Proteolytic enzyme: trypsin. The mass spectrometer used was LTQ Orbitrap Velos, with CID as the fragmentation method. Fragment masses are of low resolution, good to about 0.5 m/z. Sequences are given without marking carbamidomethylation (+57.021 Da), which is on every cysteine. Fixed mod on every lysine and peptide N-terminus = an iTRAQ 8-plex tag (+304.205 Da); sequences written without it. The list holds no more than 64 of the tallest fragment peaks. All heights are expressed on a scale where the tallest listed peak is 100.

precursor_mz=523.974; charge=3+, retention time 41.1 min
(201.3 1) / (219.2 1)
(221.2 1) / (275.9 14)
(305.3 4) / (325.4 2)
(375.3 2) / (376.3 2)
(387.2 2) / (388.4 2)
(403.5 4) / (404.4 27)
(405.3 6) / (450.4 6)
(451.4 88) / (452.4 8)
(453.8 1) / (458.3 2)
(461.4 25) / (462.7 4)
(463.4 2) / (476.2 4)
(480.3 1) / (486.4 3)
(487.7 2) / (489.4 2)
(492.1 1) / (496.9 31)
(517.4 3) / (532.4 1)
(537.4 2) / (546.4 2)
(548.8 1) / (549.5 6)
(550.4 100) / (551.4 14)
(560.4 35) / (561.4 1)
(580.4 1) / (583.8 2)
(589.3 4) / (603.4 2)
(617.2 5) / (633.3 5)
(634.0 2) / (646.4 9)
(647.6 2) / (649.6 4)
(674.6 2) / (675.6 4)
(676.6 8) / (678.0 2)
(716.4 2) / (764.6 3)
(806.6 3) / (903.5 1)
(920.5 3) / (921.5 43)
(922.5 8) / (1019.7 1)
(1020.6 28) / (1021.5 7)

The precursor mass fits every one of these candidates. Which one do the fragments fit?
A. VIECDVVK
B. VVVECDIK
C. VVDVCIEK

A, peptide VIECDVVK.

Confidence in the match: 0.99
Peak identities: 451.4: y1, 550.4: y2, 275.9: y2++, 649.6: y3, 325.4: y3++, 764.6: y4, 462.7: y5++, 583.8: y7++, 404.4: b1, 517.4: b2, 646.4: b3, 806.6: b4, 921.5: b5, 461.4: b5++, 1020.6: b6, 560.4: b7++, 489.4: a2, 405.3: b1 iso1, 551.4: y2 iso1, 647.6: b3 iso1, 922.5: b5 iso1, 1021.5: b6 iso1